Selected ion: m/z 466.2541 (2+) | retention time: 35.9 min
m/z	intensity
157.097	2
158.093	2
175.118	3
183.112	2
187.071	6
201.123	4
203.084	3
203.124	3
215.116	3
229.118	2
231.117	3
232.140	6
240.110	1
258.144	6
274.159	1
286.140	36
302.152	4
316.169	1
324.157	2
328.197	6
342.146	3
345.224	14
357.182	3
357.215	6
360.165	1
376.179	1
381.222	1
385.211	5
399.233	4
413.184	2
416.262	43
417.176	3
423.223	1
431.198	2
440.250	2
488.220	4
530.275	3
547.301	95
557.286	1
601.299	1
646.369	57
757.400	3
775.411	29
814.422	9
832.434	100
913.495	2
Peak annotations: [(175.118, "y1"), (232.140, "y2"), (345.224, "y3"), (416.262, "y4"), (547.301, "y5"), (646.369, "y6"), (775.411, "y7"), (832.434, "y8"), (157.097, "b2"), (286.140, "b3"), (385.211, "b4"), (158.093, "y1-NH3"), (215.116, "y2-NH3"), (328.197, "y3-NH3"), (399.233, "y4-NH3"), (530.275, "y5-NH3"), (814.422, "y8-H2O"), (258.144, "a3"), (357.215, "a4"), (187.071, "int(GE)"), (201.123, "int(EV-CO)"), (203.084, "int(MA)"), (229.118, "int(EV)"), (231.117, "int(VM)"), (302.152, "int(VMA)"), (316.169, "int(MAI)"), (431.198, "int(EVMA)")]
ID: VGEVMAIGR (0.99)
Mods: none | Formula: C39H70N12O12S | Calculated mass: 930.4957 Da | Precursor error: -2.2 ppm | Share of listed intensity explained: 92% | Source protein: Carbamoyl-phosphate synthase [ammonia], mitochondrial (Cps1, P07756) | Protein's organism: Rattus norvegicus | Termini: one end was not made by the enzyme | Stretches of unproven order: none

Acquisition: Sample organism: Rattus norvegicus. Experimental condition: strain: Sprague-Dawley; material: liver tissue. The proteins were cleaved with trypsin. The peptides were measured on impact II.